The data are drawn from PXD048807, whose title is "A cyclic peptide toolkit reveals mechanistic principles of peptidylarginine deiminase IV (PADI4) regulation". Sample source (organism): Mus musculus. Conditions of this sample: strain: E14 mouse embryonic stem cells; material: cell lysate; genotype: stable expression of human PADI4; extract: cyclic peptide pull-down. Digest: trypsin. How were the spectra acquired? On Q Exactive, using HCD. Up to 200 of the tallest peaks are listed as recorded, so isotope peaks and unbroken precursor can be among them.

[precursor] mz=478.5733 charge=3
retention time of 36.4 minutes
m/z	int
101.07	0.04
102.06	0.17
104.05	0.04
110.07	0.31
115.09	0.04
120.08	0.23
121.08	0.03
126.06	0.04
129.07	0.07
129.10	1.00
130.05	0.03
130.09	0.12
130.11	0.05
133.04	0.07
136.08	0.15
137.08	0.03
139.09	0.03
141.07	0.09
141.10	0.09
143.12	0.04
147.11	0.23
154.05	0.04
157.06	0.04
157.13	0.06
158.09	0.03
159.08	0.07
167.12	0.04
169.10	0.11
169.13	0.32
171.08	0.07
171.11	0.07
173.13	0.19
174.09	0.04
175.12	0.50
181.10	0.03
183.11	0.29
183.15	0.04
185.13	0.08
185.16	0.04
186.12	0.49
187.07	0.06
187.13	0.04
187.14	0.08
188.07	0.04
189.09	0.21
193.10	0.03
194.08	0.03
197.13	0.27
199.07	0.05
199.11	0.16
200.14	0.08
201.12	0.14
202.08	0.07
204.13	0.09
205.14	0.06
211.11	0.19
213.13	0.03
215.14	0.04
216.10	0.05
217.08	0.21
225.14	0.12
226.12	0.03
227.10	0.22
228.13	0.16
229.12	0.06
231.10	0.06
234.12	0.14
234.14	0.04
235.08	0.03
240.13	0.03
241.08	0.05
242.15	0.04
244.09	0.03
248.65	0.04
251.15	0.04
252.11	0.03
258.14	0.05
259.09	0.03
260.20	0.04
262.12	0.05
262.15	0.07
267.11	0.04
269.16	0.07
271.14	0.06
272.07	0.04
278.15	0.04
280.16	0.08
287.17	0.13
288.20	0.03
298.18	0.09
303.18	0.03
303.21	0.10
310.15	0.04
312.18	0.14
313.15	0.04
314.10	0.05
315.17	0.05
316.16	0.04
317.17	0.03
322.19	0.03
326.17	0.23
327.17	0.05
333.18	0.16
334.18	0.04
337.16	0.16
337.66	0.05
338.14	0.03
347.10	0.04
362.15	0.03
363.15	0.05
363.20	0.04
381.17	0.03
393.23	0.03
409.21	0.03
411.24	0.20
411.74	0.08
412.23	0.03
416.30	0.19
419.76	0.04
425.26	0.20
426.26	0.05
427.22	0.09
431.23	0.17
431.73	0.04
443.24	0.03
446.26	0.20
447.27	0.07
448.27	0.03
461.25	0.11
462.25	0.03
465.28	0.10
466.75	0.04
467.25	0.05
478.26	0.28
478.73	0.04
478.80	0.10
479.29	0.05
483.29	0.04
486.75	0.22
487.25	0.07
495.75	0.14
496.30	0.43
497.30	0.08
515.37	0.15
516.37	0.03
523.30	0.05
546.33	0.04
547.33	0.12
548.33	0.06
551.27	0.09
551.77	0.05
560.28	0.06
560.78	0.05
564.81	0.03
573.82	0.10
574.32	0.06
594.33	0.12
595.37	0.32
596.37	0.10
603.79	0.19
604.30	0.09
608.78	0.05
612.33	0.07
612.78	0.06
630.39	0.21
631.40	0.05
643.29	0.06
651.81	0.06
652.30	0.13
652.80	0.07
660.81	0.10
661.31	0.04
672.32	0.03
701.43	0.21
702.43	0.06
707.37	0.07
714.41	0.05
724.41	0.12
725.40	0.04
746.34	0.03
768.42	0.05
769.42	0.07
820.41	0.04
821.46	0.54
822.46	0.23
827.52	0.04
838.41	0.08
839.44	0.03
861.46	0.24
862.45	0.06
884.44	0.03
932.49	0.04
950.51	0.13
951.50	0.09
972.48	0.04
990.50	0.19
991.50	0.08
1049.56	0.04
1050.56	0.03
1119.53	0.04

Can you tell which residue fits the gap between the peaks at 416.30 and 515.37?
Subtraction gives 99.07, which matches the residue mass of valine (V) (99.07).

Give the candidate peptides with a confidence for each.
LNSEEC[Carbamidomethyl]ADVLKR
Chance of being right: 99%

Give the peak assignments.
175.12: y1
303.21: y2
416.30: y3
515.37: y4
630.39: y5
701.43: y6
861.46: y7
431.23: y7^2+
990.50: y8
495.75: y8^2+
603.79: y10^2+
660.81: y11^2+
228.13: b2
315.17: b3
158.09: y1-NH3
486.75: y8-H2O^2+
551.27: y9-H2O^2+
651.81: y11-H2O^2+
652.30: y11-NH3^2+
211.11: b2-NH3
200.14: a2
287.17: a3
347.10: internal C[Carbamidomethyl]AD
102.06: Imm-E
133.04: Imm-C(cam)
431.73: y7^2+ isotope
487.25: y8-H2O^2+ isotope
516.37: y4 isotope
551.77: y9-H2O^2+ isotope
604.30: y10^2+ isotope
631.40: y5 isotope
652.80: y11-NH3^2+ isotope
661.31: y11^2+ isotope
702.43: y6 isotope
991.50: y8 isotope

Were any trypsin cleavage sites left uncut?
Number missed: 1, directly after K11.